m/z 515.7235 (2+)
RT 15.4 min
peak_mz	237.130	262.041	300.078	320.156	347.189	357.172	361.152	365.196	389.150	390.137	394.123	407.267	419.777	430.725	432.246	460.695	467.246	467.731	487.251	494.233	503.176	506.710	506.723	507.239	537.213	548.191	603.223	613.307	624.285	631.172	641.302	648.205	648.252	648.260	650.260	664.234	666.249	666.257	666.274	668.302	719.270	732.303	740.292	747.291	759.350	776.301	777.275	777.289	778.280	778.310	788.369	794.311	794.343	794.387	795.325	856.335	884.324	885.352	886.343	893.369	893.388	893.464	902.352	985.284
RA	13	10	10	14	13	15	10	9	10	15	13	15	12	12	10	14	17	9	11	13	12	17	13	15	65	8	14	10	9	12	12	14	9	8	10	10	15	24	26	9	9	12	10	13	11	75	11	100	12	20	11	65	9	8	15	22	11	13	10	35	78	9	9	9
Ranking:
1. HVQEFY[Phospho]K	0.99
Modified residues: phosphorylation on Y6
Formula: C45H64N11O15P
Theoretical neutral mass: 1029.4321 Da
Intensity explained: 51%
Backbone bonds with an ion: 6 of 6
Source protein: Zinc finger MYM-type protein 1 (ZMYM1, Q5SVZ6)
Observed mass: 1029.432 Da
Stretches of unproven order: none
Annotated peaks: 390.137 y2 +Y[Phospho]K, 537.213 y3 +F, 666.257 y4 +E, 794.311 y5 +Q, 893.388 y6 +V, 237.130 b2 +HV, 365.196 b3 +Q, 494.233 b4 +E, 641.302 b5 +F, 884.324 b6 +Y[Phospho], 648.252 y4-H2O, 776.301 y5-H2O, 777.289 y5-NH3, 389.150 y5-NH3²⁺, 347.189 b3-H2O, 624.285 b5-NH3, 613.307 a5, 856.335 a6, 506.723 precursor-H2O²⁺, 648.205 int. QEFY[Phospho]

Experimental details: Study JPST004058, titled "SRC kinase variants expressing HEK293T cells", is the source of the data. Sample organism: Homo sapiens. Protein digestion was performed with trypsin.